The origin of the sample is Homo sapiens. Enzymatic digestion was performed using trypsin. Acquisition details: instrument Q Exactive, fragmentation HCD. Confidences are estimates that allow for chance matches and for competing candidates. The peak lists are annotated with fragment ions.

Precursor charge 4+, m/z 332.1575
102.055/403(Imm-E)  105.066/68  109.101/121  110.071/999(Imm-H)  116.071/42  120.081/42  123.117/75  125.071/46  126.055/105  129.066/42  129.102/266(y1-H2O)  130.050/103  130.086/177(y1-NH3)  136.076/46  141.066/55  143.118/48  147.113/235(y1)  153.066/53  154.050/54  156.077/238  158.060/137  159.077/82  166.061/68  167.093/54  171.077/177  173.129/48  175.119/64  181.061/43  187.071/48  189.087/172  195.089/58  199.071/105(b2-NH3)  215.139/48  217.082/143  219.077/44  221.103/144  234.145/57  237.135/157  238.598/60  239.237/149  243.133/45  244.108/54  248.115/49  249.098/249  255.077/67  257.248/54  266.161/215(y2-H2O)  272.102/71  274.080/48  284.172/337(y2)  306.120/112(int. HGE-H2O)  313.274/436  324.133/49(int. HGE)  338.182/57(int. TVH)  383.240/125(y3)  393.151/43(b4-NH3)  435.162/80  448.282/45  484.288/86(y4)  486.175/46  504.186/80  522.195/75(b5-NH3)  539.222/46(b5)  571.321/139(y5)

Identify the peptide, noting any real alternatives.
SQHGESESTVHK
Match probability: 0.99
Not ruled out: none

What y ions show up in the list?
y1, y2, y3, y4 and y5.

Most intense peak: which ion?
The peak at m/z 110.071 belongs to Imm-H, i.e. the immonium ion of histidine.

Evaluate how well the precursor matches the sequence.
Theoretical m/z 332.1575; mass error +0.1 ppm.

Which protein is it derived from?
Filaggrin-2 (FLG2, Q5D862), residues 1906 to 1917.